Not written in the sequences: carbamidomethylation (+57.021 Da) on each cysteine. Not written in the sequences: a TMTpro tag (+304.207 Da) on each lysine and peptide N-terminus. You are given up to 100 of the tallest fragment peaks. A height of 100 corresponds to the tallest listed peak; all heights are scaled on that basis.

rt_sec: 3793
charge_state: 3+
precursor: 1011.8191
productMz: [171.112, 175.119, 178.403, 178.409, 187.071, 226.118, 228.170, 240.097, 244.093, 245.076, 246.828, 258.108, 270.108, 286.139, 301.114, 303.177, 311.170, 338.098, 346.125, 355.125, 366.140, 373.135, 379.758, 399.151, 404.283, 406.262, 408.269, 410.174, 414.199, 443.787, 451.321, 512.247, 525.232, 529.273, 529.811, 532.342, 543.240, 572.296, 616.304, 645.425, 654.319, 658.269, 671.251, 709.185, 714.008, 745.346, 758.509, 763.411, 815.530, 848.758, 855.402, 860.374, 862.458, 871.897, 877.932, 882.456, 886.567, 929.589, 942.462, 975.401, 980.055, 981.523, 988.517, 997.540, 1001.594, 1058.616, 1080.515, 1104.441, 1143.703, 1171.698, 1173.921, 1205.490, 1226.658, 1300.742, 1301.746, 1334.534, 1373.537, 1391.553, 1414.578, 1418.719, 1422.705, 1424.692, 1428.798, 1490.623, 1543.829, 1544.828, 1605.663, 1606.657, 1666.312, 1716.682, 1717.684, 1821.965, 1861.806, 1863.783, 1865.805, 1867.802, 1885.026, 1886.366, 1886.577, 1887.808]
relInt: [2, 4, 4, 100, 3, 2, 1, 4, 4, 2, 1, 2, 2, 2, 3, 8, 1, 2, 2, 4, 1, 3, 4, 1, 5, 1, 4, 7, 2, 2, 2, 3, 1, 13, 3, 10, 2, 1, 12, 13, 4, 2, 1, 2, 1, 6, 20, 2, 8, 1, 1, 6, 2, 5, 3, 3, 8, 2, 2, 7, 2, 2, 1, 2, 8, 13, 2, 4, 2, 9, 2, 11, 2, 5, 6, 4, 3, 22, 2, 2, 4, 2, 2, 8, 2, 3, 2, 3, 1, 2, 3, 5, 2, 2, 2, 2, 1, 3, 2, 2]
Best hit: VQLLGADGLEQDVGETEDDESPEQR, confident
Calculated mass: 3032.4383 Da; Cleavages seen: 23 of 24; From protein: HMG box transcription factor BBX (BBX, Q8WY36); Organism: Homo sapiens; Precursor neutral mass: 3032.435 Da
Peak identities: 1391.553 y12; 758.509 b4; 645.425 b3; 529.273 y4; 1058.616 b8; 616.304 y5; 1205.490 y10; 532.342 b2; 1171.698 b9; 303.177 y2; 815.530 b5; 886.567 b6; 1001.594 b7; 1490.623 y13; 975.401 y8; 860.374 y7; 1301.746 b10 13C; 745.346 y6; 404.283 b1; 1300.742 b10; 355.125 int(EQD-18); 175.119 y1; 1104.441 y9; 240.097 int(EQ-18); 244.093 int(QD); 1334.534 y11; 301.114 int(GADG); 187.071 int(AD); 1544.828 b12 13C; 1606.657 y14 13C; 512.247 y4-17; 1717.684 y15-17 13C; 1373.537 y12-18; 373.135 int(EQD); 1605.663 y14; 1543.829 b12; 245.076 int(ED); 1716.682 y15-17; 1143.703 a9; 258.108 int(EQ); 286.139 int(DGL); 1428.798 b11; 346.125 int(TED); 171.112 int(LG)

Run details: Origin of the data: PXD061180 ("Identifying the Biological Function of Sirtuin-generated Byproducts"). The sample was obtained from Homo sapiens. Experimental condition: strain: HCT116; material: cell lysate; extract: soluble fraction after 48-58 °C heat gradient; multiplexed treatments: water control, O-acetyl-ADP-ribose, ADP-ribose, nicotinamide, NAD, AMP (1 mM each). Proteins were proteolysed with trypsin. The fragmentation method was HCD, and the measurements were made on Orbitrap Fusion Lumos.